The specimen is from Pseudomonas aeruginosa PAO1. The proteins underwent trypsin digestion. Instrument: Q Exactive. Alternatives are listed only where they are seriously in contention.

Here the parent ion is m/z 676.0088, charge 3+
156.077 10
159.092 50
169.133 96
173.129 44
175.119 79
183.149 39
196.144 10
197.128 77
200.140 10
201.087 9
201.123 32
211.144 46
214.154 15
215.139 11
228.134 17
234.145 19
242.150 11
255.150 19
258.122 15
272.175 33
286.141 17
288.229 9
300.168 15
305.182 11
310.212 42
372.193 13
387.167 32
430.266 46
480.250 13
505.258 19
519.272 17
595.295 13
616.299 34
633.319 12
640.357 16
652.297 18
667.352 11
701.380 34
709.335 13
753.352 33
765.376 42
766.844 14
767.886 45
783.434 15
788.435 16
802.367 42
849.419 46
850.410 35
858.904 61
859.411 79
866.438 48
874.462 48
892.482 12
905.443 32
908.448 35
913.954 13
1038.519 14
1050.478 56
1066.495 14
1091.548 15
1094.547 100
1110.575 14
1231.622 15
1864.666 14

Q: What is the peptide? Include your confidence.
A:
- LPVIADADHGYGNALNVMR 99%

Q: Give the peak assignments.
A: 1094.547: y10+, 859.411: y16++ M+1, 175.119: y1+, 858.904: y16++, 874.462: y8+, 211.144: b2+, 802.367: y15++, 310.212: b3+, 183.149: a2+, 908.448: y17++, 850.410: y16-NH3++, 616.299: y11++, 519.272: y4+, 1231.622: y11+, 766.844: y14++, 709.335: y13++

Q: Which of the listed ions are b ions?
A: b2 and b3.

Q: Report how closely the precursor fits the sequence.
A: Error -2.8 ppm vs. calculated m/z 676.0107.

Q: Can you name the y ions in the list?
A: y1, y4, y8, y10, y11, y13, y14, y15, y16 and y17.

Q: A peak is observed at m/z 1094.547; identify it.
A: Assignment for m/z 1094.547: y10+, i.e. the last 10 residues (GYGNALNVMR), charge 1+.